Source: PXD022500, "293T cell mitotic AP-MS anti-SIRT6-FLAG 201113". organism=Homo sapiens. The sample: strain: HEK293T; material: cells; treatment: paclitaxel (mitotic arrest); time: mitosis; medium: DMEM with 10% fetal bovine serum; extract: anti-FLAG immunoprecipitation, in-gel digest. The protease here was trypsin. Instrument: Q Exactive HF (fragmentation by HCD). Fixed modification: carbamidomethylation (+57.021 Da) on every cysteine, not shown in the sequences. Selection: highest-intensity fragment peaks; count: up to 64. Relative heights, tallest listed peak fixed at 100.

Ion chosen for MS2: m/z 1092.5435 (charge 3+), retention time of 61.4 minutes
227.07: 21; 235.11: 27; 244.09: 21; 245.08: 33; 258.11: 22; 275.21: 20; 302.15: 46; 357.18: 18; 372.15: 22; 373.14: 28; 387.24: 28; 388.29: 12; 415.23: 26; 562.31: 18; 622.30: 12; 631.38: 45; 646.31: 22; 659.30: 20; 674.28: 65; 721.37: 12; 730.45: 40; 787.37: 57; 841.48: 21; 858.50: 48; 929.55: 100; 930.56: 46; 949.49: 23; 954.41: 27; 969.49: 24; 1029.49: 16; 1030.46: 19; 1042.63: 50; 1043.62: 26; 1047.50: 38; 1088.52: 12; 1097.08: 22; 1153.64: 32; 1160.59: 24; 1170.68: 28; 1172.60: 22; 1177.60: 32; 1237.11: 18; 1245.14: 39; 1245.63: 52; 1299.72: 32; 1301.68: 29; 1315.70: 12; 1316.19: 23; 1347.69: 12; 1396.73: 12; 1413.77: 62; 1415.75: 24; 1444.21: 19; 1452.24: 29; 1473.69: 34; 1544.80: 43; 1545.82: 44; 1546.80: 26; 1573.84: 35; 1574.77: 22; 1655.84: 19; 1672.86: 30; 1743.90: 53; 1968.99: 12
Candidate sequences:
1. GAEDPGFIFNNEQLAQMNEQLAQVNELKK: almost certain
PTMs: none; Formula: C142H223N39O48S; Monoisotopic mass: 3274.5928 Da; Explained intensity: 60%; Bond coverage: 17 of 28; Measured neutral mass: 3274.609 Da
Peaks accounted for: 227.07 -> ED-18 internal, 244.09 -> NE internal, 245.08 -> ED internal, 258.11 -> b3, 275.21 -> y2, 302.15 -> PGF internal, 357.18 -> NEL internal, 372.15 -> NEQ internal, 373.14 -> b4, 388.29 -> y3, 415.23 -> PGFI internal, 562.31 -> PGFIF internal, 631.38 -> y5, 674.28 -> b7, 730.45 -> y6, 787.37 -> b8, 841.48 -> y7-17, 858.50 -> y7, 929.55 -> y8, 1030.46 -> b10-18, 1042.63 -> y9, 1153.64 -> y10-17, 1170.68 -> y10, 1245.14 -> y21^2, 1299.72 -> y11, 1301.68 -> y22^2, 1396.73 -> y12-17, 1413.77 -> y12, 1452.24 -> y25^2, 1544.80 -> y13, 1655.84 -> y14-17, 1672.86 -> y14, 1743.90 -> y15